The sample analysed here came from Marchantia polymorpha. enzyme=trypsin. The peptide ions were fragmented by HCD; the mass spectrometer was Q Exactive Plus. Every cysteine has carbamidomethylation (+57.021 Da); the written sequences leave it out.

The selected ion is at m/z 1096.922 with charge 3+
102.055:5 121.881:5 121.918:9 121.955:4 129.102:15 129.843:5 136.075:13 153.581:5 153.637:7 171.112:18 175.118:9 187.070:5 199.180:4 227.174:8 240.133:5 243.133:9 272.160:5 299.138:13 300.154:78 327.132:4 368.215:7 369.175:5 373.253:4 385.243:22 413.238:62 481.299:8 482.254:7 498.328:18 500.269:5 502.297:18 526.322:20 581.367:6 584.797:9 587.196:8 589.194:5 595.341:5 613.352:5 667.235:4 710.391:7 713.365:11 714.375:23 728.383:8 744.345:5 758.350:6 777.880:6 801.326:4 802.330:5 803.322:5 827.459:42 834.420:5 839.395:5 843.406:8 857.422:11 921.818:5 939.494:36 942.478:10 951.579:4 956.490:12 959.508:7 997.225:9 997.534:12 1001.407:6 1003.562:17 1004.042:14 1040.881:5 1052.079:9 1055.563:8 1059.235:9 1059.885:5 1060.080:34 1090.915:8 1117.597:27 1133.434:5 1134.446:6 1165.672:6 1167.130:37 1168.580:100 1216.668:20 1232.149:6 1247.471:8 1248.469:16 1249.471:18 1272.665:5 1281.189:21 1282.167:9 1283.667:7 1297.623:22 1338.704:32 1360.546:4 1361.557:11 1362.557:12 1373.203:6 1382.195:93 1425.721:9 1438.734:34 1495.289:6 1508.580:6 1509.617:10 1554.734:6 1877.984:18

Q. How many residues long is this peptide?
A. 29 residues.

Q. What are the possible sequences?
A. IGELLSDEVVDLKPILEKEPEDLPDEVVR
Est. probability: 99%

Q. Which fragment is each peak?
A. 1168.58 y10, 1382.20 y24++, 300.15 b3, 413.24 b4, 827.46 y7, 1167.13 y20++, 939.49 y16++, 1060.08 y18++, 1438.73 y25++, 1338.70 y23++, 1117.60 y19++, 714.38 y6, 1297.62 y11, 385.24 a4, 1281.19 y22++, 526.32 b5, 1216.67 y21++, 502.30 y4, 498.33 a5, 1877.98 y16, 171.11 b2, 956.49 b9, 713.37 y12++, 857.42 b8, 942.48 y8, 1425.72 y12, 584.80 y10++, 175.12 y1, 243.13 internal-EL, 1052.08 b19-H2O++, 728.38 b7, 227.17 internal-LL, 1055.56 b10, 1090.92 prec-H2O+++, 1283.67 b12, 1495.29 y26++, 581.37 internal-PILEK, 1373.20 y24-H2O++, 777.88 y13++, 1554.73 y13, 272.16 a3, 595.34 b6-H2O, 500.27 internal-LEKE, 834.42 y14++, 102.06 imm. E, 1272.67 y22-NH3++, 613.35 b6, 187.07 internal-GE, 199.18 internal-LL-CO, 373.25 y3

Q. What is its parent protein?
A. Sigma 54 modulation/S30EA ribosomal protein C-terminal domain-containing protein (AXG93_1513s1140, A0A176W9G9), residues 214 to 242.

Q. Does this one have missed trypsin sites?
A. Number missed: 1, directly after K18.